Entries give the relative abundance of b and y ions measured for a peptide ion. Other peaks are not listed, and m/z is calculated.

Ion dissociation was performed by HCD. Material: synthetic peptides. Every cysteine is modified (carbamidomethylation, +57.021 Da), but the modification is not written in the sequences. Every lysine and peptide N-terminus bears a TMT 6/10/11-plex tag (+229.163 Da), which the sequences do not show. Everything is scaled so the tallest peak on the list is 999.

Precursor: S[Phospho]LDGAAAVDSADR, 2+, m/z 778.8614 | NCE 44
175.119 999 (y1); 290.146 60 (y2); 361.183 50 (y3); 397.169 140 (b1); 448.215 759 (y4); 563.242 50 (y5); 625.280 30 (b3); 662.310 20 (y6);
682.301 40 (b4); 733.348 20 (y7); 753.338 60 (b5); 804.385 30 (y8); 824.375 40 (b6); 875.422 10 (y9); 895.412 20 (b7); 932.443 180 (y10);
1047.470 20 (y11)

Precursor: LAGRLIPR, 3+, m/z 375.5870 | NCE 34
136.589 60 (y2++); 175.119 529 (y1); 193.132 10 (y3++); 272.172 999 (y2); 314.211 889 (b4++); 327.724 40 (y5++); 343.254 340 (b1); 356.235 210 (y6++);
370.753 470 (b5++); 385.256 410 (y3); 391.753 320 (y7++); 414.291 300 (b2); 427.295 759 (b6++); 471.313 240 (b3); 498.340 539 (y4); 740.498 30 (b5)

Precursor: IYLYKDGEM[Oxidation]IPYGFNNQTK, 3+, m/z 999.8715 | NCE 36
343.254 290 (b1); 376.276 270 (y1); 477.323 290 (y2); 506.318 210 (b2); 570.365 90 (b5++); 600.814 10 (y8++); 605.382 160 (y3); 619.402 160 (b3);
627.879 609 (b6++); 649.341 200 (y9++); 656.389 70 (b7++); 705.883 20 (y10++); 719.425 210 (y4); 720.911 879 (b8++); 782.465 100 (b4); 794.428 529 (b9++);
833.468 230 (y5); 850.970 230 (b10++); 899.497 20 (b11++); 980.536 130 (y6); 981.028 40 (b12++); 1009.539 30 (b13++); 1037.558 380 (y7); 1108.575 40 (y15++);
1190.106 20 (y16++); 1200.621 150 (y8); 1246.648 20 (y17++); 1254.750 120 (b6); 1261.146 10 (b17++); 1297.674 999 (y9); 1311.771 20 (b7); 1328.180 30 (y18++);
1410.758 70 (y10); 1440.814 120 (b8); 1557.793 10 (y11); 1587.849 40 (b9); 1700.933 30 (b10); 1743.857 20 (y13)

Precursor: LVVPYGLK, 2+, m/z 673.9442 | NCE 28
343.254 340 (b1); 376.276 130 (y1); 403.752 30 (y5++); 442.323 509 (b2); 453.287 20 (y6++); 489.360 20 (y2); 541.391 999 (b3); 546.381 80 (y3);
638.444 10 (b4); 709.445 40 (y4); 801.507 30 (b5); 806.497 899 (y5); 858.529 20 (b6); 905.566 210 (y6); 971.613 40 (b7); 1004.634 140 (y7)

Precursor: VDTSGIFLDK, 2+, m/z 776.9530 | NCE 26
329.239 230 (b1); 376.276 999 (y1); 444.266 529 (b2); 491.303 140 (y2); 545.313 100 (b3); 604.387 90 (y3); 632.345 100 (b4); 689.367 60 (b5);
751.455 210 (y4); 802.451 210 (b6); 921.561 110 (y6); 949.519 120 (b7); 1008.593 100 (y7); 1062.603 80 (b8); 1109.640 420 (y8); 1177.630 839 (b9);
1224.667 250 (y9)